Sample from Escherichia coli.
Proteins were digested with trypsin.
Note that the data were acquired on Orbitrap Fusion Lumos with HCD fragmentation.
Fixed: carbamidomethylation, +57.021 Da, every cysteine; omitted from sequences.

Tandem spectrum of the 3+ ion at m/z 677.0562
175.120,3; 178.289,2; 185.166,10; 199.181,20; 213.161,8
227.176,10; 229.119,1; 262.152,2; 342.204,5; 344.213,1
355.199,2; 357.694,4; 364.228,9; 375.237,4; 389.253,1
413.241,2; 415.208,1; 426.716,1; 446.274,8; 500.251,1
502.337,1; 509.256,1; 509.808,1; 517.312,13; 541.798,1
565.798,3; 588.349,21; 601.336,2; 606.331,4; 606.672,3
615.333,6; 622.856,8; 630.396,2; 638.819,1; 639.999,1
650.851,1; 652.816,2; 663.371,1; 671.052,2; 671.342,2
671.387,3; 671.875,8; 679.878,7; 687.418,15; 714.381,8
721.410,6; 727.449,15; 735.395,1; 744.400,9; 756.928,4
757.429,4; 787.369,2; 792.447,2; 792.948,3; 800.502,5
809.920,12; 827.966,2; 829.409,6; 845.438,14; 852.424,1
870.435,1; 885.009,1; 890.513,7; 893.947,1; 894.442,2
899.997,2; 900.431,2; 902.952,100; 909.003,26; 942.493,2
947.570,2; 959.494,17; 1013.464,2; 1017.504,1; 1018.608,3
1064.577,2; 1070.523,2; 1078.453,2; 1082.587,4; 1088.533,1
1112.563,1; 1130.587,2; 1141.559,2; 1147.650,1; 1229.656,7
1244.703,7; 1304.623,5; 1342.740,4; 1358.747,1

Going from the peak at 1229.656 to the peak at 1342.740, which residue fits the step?
It works out to 113.084, which fits leucine or isoleucine (L/I) (residue mass 113.084).

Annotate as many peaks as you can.
175.120 (y1 +R), 262.152 (y2 +S), 375.237 (y3 +I), 446.274 (y4 +A), 517.312 (y5 +A), 588.349 (y6 +A), 687.418 (y7 +V), 344.213 (y7 2+), 800.502 (y8 +L), 947.570 (y9 +F), 909.003 (y17 2+), 213.161 (b2 +VL), 1082.587 (b10), 541.798 (b10 2+), 1229.656 (b11 +F), 615.333 (b11 2+), 1342.740 (b12 +L), 671.875 (b12 2+), 721.410 (b13 2+ +V), 756.928 (b14 2+ +A), 792.447 (b15 2+ +A), 827.966 (b16 2+ +A), 899.997 (y17-H2O 2+), 1064.577 (b10-H2O), 606.331 (b11-H2O 2+), 185.166 (a2), 671.052 (precursor-H2O 3+), 671.387 (precursor-NH3 3+), 757.429 (b14 2+ 13C), 792.948 (b15 2+ 13C)

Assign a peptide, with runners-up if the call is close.
VLPDRIETGTFLVAAAISR
Estimated confidence: high
Also possible: -
Probable co-eluting peptide: LVIEMETNGTIDPEEAIR, 3+, precursor 677.35. Ions: 714.381 (y6), 829.409 (y7), 942.493 (y8), 1088.533 (b10)